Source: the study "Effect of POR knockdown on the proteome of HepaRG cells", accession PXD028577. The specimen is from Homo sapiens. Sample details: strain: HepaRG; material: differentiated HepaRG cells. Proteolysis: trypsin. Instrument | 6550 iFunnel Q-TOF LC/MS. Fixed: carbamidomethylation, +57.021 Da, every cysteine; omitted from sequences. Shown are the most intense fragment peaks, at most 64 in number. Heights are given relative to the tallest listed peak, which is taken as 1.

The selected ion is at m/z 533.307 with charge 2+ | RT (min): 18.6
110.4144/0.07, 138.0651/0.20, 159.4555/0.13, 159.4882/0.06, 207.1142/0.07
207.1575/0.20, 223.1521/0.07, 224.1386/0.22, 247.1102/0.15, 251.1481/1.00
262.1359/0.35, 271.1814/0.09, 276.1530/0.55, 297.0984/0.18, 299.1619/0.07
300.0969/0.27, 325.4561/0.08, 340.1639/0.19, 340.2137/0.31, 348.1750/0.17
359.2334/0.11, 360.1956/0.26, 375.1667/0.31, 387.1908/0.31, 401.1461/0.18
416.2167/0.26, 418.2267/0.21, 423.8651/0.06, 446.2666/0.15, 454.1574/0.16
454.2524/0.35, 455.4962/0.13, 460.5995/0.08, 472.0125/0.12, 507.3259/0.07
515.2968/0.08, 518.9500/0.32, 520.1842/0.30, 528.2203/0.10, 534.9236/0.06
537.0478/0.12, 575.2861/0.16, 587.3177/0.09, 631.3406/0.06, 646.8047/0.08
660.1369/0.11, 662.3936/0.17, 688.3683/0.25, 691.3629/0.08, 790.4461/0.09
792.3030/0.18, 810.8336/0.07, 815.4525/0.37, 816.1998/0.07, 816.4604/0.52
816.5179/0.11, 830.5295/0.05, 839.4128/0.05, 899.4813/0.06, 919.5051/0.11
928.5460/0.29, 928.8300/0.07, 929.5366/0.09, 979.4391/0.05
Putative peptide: HLALNLQEK
Reliability: 99%
PTMs: none
Calculated mass: 1064.5978 Da
Cleavages seen: 6 of 8
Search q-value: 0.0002
Species: Homo sapiens
Peak annotations:
* 223.1521 = a2
* 251.1481 = b2
* 276.1530 = y2
* 387.1908 = y3-NH3
* 631.3406 = y5
* 662.3936 = b6
* 790.4461 = b7
* 815.4525 = y7
* 919.5051 = b8
* 928.5460 = y8